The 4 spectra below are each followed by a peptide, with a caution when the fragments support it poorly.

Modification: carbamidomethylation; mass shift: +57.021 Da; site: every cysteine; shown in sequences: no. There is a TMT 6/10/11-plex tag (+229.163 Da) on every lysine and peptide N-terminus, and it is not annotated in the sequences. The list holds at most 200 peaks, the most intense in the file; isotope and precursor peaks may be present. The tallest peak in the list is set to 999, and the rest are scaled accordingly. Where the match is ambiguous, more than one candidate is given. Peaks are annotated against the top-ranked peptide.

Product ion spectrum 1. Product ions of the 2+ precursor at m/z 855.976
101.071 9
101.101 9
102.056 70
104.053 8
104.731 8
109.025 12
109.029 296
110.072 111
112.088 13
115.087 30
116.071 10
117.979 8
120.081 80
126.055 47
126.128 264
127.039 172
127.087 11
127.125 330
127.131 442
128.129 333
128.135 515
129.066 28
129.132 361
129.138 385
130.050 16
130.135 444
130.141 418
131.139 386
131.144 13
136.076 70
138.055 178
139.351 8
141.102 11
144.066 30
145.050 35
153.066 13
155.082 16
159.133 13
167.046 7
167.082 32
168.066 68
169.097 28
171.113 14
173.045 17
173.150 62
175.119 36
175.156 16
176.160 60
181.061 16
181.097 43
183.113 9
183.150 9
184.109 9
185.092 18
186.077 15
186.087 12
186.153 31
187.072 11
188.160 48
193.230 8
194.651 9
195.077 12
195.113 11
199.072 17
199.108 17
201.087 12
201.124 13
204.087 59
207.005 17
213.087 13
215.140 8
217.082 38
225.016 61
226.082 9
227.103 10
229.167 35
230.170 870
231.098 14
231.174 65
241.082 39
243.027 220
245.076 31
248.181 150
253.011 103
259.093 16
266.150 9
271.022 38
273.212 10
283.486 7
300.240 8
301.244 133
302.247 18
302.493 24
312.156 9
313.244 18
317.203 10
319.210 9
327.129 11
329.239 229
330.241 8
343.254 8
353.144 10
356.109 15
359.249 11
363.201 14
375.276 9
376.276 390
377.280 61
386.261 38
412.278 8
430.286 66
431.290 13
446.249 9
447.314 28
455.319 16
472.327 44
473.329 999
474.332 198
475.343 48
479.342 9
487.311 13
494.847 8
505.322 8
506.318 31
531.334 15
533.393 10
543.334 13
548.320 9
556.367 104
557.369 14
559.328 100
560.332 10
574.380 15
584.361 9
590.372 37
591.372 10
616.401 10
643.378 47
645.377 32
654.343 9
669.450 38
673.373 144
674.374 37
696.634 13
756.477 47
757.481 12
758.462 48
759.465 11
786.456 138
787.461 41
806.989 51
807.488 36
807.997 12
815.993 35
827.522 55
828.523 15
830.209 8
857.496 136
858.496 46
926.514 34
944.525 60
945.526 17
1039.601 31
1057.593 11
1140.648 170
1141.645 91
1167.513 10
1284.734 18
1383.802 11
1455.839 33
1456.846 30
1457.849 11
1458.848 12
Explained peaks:
immonium E 102.056
tag reporter 126.128
tag reporter 127.125
tag reporter 127.131
tag reporter 128.129
tag reporter 128.135
tag reporter 129.132
tag reporter 129.138
tag reporter 130.135
tag reporter 130.141
tag reporter 131.139
tag reporter 131.144
int SL-H2O 183.113
int SL 201.124
int TE-H2O 213.087
intact tag 230.170
int TE 231.098
intact tag 13C 231.174
a1+ 301.244
a1+ 13C 302.247
b1+ 329.239
b1+ 13C 330.241
y1-NH3+ 359.249
y1+ 376.276
y1+ 13C 377.280
b2-H2O+ 412.278
b2+ 430.286
b2+ 13C 431.290
y2-H2O+ 455.319
y2+ 473.329
y2+ 13C 474.332
y2+ 13C2 475.343
a3+ 531.334
y3-H3PO4+ 556.367
y3-H3PO4+ 13C 557.369
b3+ 559.328
b3+ 13C 560.332
a4+ 645.377
y3+ 654.343
y4-H3PO4+ 669.450
b4+ 673.373
b4+ 13C 674.374
y5-H3PO4+ 756.477
y5-H3PO4+ 13C 757.481
a5+ 758.462
a5+ 13C 759.465
b5+ 786.456
b5+ 13C 787.461
parent-H3PO4++ 806.989
parent-H3PO4++ 13C 807.488
parent-H3PO4++ 13C2 807.997
y6-H3PO4+ 827.522
y6-H3PO4+ 13C 828.523
b7-H2O+ 926.514
b7+ 944.525
b7+ 13C 945.526
b8-H2O+ 1039.601
b9-H3PO4+ 1140.648
b9-H3PO4+ 13C 1141.645
y10-H3PO4+ 1284.734
ID: VTENLASLT[+79.9663]PK, probable

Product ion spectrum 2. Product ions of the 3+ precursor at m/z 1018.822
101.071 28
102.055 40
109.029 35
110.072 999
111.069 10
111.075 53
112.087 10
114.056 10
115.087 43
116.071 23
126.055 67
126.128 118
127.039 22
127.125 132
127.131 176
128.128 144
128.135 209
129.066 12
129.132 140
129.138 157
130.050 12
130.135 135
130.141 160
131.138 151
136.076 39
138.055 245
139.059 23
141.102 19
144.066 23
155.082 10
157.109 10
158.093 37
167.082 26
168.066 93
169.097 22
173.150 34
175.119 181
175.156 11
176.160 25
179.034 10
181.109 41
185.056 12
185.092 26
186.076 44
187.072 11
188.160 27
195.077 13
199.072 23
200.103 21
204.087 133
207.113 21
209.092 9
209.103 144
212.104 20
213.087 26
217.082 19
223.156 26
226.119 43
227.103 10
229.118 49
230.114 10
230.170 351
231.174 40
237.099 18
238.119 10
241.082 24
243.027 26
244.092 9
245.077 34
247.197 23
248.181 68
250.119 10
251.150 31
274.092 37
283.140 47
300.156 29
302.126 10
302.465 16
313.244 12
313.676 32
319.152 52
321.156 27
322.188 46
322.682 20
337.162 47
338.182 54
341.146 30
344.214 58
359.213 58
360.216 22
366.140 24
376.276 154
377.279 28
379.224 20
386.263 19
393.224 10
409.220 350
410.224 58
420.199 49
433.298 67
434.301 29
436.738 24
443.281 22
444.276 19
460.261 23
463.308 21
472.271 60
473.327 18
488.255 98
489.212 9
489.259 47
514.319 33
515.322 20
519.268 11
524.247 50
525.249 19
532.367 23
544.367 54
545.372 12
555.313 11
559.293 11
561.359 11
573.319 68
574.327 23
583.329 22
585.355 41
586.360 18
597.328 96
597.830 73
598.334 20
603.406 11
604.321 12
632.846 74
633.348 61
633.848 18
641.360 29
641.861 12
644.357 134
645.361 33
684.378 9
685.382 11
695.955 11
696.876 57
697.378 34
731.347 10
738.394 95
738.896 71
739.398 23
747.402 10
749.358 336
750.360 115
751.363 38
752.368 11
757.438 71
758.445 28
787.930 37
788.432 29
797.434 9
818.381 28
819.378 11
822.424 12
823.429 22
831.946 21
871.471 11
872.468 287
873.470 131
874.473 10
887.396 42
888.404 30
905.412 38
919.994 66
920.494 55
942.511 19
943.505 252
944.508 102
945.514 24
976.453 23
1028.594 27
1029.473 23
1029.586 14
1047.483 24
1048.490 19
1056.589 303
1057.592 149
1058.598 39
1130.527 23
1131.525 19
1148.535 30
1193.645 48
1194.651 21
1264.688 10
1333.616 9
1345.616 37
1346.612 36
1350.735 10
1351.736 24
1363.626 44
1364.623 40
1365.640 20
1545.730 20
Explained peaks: no ion series assigned
ID: no confident match

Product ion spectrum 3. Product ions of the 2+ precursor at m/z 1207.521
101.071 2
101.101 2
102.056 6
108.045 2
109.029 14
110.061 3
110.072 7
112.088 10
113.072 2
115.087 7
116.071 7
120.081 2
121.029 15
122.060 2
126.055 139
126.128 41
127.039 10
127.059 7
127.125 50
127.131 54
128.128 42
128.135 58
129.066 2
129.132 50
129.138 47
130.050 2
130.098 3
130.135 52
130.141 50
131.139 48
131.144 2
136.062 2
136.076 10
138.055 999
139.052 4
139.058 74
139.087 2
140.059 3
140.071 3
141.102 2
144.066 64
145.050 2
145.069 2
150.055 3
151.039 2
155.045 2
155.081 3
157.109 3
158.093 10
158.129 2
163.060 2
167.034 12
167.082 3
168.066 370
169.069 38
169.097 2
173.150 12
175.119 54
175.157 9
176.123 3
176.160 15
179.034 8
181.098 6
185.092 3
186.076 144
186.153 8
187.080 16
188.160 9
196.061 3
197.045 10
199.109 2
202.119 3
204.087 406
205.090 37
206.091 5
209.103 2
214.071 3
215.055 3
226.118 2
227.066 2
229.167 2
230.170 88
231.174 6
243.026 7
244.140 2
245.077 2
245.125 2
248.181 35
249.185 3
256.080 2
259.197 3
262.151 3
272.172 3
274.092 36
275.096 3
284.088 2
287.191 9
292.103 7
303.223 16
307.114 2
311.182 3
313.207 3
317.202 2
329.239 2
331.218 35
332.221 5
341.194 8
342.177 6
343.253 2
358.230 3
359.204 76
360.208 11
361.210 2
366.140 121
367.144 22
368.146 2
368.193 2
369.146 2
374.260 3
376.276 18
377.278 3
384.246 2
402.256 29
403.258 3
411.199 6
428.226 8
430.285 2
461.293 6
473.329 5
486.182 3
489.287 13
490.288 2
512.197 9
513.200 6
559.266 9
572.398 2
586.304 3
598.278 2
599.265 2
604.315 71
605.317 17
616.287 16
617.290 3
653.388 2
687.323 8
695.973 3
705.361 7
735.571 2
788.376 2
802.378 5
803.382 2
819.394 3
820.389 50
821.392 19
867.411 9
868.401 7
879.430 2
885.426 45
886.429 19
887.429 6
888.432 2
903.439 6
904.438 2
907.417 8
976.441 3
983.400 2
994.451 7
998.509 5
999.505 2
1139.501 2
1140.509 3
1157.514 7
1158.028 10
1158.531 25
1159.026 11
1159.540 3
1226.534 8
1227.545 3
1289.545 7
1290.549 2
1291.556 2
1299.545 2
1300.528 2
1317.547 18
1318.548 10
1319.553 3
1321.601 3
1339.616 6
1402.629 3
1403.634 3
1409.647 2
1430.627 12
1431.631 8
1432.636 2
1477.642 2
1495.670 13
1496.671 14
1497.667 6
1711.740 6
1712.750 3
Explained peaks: no ion series assigned
ID: no peptide assigned

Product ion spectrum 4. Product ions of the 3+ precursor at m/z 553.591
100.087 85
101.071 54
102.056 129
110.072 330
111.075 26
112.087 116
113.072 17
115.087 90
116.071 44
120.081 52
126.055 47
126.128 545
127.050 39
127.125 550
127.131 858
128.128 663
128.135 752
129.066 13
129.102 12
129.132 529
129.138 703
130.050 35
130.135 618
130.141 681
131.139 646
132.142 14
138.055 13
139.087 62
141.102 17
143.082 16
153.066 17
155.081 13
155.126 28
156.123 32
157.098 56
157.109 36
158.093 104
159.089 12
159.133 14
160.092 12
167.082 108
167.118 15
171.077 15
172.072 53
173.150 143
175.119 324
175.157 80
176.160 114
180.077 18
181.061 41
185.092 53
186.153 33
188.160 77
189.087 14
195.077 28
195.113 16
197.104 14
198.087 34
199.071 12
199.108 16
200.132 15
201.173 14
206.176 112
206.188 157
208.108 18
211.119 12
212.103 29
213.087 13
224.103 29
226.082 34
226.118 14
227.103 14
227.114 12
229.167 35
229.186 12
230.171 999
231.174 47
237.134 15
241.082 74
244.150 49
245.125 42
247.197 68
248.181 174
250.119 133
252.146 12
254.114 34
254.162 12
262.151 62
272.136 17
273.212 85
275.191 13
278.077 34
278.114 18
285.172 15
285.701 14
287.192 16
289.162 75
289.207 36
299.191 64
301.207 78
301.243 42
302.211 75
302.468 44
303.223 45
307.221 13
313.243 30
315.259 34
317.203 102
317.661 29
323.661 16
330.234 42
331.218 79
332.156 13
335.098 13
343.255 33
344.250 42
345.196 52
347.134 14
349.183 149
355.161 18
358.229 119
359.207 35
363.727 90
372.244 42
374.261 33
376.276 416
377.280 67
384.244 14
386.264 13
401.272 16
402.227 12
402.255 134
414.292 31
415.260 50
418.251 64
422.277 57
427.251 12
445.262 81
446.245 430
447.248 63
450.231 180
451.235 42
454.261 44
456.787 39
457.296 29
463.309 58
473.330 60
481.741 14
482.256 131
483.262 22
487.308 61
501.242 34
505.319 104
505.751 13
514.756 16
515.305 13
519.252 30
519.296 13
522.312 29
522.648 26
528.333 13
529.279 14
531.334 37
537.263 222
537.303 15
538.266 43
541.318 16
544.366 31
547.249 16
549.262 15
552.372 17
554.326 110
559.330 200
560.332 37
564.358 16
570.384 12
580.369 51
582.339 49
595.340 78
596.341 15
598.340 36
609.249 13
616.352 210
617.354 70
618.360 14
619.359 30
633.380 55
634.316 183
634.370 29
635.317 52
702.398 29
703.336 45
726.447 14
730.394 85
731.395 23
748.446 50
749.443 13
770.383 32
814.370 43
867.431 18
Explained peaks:
immonium Q 101.071
immonium E 102.056
immonium R-NH3 112.087
tag reporter 126.128
tag reporter 127.125
tag reporter 127.131
tag reporter 128.128
tag reporter 128.135
tag reporter 129.132
tag reporter 129.138
tag reporter 130.135
tag reporter 130.141
tag reporter 131.139
tag reporter 13C 132.142
y1-H2O+ 157.109
y1-NH3+ 158.093
y1+ 175.119
intact tag 230.171
intact tag 13C 231.174
y2-NH3+ 245.125
y2+ 262.151
a1+ 289.207
b1+ 317.203
y6++ 317.661
y3-NH3+ 332.156
y3+ 349.183
a2+ 418.251
b2+ 446.245
b2+ 13C 447.248
y4+ 450.231
y4+ 13C 451.235
y5-H2O+ 519.252
a3+ 531.334
y5+ 537.263
y5+ 13C 538.266
b3-H2O+ 541.318
b3+ 559.330
b3+ 13C 560.332
b4-H2O+ 598.340
b4+ 616.352
b4+ 13C 617.354
b4+ 13C2 618.360
y6+ 634.316
y6+ 13C 635.317
a5+ 702.398
y7-H3PO4+ 703.336
b5+ 730.394
b5+ 13C 731.395
ID: SELGNQS[+79.9663]PSTSSR, confident

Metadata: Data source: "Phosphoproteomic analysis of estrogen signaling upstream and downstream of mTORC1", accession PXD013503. Taxon: Homo sapiens. The instrument in this experiment was Q Exactive.